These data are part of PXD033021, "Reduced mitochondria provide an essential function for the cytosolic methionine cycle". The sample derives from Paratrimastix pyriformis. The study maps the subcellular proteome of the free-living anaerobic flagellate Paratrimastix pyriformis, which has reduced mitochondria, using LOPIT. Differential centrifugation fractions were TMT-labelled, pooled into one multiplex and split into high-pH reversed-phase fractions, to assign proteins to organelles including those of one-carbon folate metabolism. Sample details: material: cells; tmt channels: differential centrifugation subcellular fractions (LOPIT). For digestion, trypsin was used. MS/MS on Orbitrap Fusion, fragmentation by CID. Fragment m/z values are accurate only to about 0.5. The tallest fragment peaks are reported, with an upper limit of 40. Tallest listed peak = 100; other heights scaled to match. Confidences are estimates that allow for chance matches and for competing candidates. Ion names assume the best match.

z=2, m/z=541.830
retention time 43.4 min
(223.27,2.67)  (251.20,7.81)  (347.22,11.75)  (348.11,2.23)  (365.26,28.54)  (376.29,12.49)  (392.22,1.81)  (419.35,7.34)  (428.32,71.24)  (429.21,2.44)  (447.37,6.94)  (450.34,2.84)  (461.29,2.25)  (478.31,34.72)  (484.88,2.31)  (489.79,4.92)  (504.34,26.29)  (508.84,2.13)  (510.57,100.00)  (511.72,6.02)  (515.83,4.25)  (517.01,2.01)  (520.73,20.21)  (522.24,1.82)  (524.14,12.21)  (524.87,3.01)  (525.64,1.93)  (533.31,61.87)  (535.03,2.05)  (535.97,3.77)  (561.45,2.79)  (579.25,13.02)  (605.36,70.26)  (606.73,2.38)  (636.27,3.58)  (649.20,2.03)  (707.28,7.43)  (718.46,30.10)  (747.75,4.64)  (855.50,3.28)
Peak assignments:
m/z 376.29: y1
m/z 447.37: y2
m/z 504.34: y3
m/z 605.36: y4
m/z 718.46: y5
m/z 855.50: y6
m/z 428.32: y6^2
m/z 484.88: y7^2
m/z 365.26: b3
m/z 478.31: b4
m/z 579.25: b5
m/z 636.27: b6
m/z 707.28: b7
m/z 347.22: b3-H2O
m/z 461.29: b4-NH3
m/z 561.45: b5-H2O
m/z 450.34: a4
m/z 533.31: precursor-H2O^2
Interpretation: NLHITGAK[TMT6plex]
Reliability: very strong
Modified residues: a TMT 6/10/11-plex tag on K8 | Molecular formula: C45[13C]4H84N13[15N]O13 | Intensity explained: 66% | Cleavages seen: 7 of 7 | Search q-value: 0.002 | Source protein: 40S ribosomal protein S7 (PAPYR_4824, A0ABQ8UJ93) | Taxon: Paratrimastix pyriformis | Neutral mass: 1081.645 Da | Order taken from the database: none